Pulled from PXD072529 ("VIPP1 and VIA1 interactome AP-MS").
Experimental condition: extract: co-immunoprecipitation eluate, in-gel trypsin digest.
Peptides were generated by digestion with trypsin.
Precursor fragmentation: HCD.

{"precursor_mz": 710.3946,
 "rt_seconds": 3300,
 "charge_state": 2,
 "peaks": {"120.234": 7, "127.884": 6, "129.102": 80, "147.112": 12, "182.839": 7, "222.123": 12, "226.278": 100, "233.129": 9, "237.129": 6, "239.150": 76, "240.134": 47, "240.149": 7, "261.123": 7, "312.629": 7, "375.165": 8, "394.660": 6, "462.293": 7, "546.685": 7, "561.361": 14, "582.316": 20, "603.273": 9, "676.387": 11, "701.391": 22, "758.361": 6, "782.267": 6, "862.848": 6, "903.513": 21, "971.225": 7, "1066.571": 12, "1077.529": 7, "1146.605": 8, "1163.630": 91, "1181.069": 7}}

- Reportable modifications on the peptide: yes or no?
  No modification to report.

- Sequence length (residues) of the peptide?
  A total of 12 residues.

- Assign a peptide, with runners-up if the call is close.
  QKPYNLDVTTLK (prob. 99%)

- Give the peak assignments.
  129.102 y1-H2O | 147.112 y1 | 233.129 int. PY-CO | 239.150 b2-H2O | 240.134 b2-NH3 | 261.123 int. PY | 375.165 int. PYN | 462.293 y4 | 561.361 y5 | 582.316 y10²⁺ | 603.273 int. PYNLD | 676.387 y6 | 701.391 precursor-H2O²⁺ | 903.513 y8 | 1066.571 y9 | 1146.605 y10-NH3 | 1163.630 y10

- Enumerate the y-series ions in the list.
  y1, y4, y5, y6, y8, y9 and y10.

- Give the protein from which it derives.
  DNA-directed RNA polymerase subunit alpha (rpoA, Q8HUH2, Chlamydomonas reinhardtii), residues 177 to 188.